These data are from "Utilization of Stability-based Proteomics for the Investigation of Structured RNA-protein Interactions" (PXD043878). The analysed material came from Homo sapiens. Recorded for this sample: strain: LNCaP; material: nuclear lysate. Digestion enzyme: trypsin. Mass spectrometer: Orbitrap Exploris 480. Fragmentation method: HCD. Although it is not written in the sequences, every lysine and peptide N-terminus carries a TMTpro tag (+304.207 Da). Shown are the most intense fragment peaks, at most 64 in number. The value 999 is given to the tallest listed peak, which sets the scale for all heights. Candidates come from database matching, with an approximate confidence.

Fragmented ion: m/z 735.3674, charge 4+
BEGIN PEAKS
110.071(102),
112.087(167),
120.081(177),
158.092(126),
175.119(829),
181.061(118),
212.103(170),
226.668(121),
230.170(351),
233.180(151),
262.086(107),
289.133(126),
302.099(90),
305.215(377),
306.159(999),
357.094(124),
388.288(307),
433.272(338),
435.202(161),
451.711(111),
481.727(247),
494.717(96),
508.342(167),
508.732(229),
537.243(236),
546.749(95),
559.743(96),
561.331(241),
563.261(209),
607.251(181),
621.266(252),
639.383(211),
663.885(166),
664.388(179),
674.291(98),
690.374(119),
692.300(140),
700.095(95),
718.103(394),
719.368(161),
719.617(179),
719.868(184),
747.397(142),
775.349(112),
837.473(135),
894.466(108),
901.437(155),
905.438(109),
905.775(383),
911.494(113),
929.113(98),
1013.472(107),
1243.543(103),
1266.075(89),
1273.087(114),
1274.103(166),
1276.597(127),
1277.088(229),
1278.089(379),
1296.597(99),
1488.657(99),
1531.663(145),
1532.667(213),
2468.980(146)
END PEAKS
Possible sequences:
#1 QQEGFKPNYM(ox)ENREQEMR - almost certain, 99%
Monoisotopic mass: 2937.4359 Da; Share of listed intensity explained: 46%; Bonds covered: 12 of 17; Source protein: Paraspeckle component 1 (PSPC1, Q8WXF1); Species: Homo sapiens
Labelled peaks:
  112.087 imm(R-NH3)
  120.081 imm(F)
  158.092 y1-NH3
  175.119 y1
  289.133 y2-NH3
  305.215 cleaved tag
  306.159 y2
  433.272 b1
  435.202 y3
  481.727 y7++
  537.243 y8-H2O++
  561.331 b2
  563.261 y4
  663.885 b6++
  664.388 b6++ isotope
  674.291 y5-H2O
  690.374 b3
  692.300 y5
  719.368 precursor-CH4SO++++
  719.617 precursor-CH4SO++++ isotope
  719.868 precursor-CH4SO++++ 2nd isotope
  747.397 b4
  894.466 b5